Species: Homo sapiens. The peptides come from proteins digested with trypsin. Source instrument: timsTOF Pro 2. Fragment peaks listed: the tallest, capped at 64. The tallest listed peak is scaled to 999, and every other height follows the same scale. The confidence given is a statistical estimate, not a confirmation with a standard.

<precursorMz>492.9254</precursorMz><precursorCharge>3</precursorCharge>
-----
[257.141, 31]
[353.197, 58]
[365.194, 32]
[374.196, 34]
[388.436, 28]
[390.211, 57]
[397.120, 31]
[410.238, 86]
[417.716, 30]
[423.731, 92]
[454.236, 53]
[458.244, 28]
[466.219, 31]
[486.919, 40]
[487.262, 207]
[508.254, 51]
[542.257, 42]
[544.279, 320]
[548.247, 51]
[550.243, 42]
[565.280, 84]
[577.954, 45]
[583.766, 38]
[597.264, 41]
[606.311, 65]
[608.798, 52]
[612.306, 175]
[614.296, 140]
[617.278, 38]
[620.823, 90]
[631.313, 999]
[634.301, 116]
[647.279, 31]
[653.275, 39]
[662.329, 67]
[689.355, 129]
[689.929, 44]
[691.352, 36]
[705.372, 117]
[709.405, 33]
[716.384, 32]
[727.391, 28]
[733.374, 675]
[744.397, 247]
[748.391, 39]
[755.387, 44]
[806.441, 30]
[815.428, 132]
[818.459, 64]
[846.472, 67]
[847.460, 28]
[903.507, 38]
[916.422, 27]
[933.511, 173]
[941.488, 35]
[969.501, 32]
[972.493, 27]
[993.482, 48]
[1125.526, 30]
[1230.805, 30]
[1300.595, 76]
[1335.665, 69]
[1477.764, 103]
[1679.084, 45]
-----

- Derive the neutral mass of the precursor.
  It is 1475.754 Da, since (m/z − 1.00728) × 3 gives that value.

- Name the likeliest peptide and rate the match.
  {"VHRDGPALSGPQSR": "almost certain"}

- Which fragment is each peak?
  390.211 (y3+); 487.262 (y4+); 544.279 (y5+); 631.313 (y6+); 744.397 (y7+); 815.428 (y8+); 969.501 (y10+); 620.823 (y12++); 689.355 (y13++); 508.254 (b4+); 565.280 (b5+); 662.329 (b6+); 733.374 (b7+); 846.472 (b8+); 423.731 (b8++); 614.296 (y6-NH3+); 612.306 (y12-NH3++); 548.247 (b5-NH3+); 458.244 (b9-H2O++); 972.493 (b10-H2O+); 705.372 (a7+); 818.459 (a8+); 486.919 (p-H2O+++)